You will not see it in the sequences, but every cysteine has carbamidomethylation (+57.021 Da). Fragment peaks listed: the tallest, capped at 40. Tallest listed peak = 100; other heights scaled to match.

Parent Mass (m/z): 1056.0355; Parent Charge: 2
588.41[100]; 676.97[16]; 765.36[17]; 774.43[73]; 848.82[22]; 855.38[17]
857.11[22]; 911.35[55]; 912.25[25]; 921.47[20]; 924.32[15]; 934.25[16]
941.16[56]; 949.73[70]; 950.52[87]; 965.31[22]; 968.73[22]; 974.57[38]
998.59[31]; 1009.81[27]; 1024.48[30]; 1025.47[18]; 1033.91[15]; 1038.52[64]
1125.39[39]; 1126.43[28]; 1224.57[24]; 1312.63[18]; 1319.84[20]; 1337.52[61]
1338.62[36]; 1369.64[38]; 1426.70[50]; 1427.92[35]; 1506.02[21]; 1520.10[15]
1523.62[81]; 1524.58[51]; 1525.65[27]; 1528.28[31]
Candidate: IVGEGQTGPFTIHWPTNEK (99%)
Error: +3.8 ppm | Matched intensity: 50% | Cleavages seen: 9 of 18 | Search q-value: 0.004 | Protein's organism: Trypanosoma brucei | Measured neutral mass: 2110.056 Da | Stretches of unproven order: I1-G3, G5-T7, P9-F10, P15-K19
Fragment annotation:
y5: 588.41
y6: 774.43
y15^2: 857.11
y7: 911.35
y7+i: 912.25
y16^2: 921.47
y8: 1024.48
y8+i: 1025.47
y9: 1125.39
y9+i: 1126.43
b13: 1337.52
b13+i: 1338.62
y11: 1369.64
y12: 1426.70
b14: 1523.62
b14+i: 1524.58

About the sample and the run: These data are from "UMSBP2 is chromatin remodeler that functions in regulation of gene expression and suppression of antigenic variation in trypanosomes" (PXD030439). The sample was taken from Trypanosoma brucei. Recorded for this sample: material: cell lysate; treatment: affinity pull-down with TbUMSBP2 bait; extract: high-salt eluate, SDS-PAGE gel band, tryptic digest. Proteins were digested with trypsin. The instrument was LTQ Orbitrap, and the fragmentation method was CID. Fragments were measured at unit resolution, so match them within 0.5 m/z.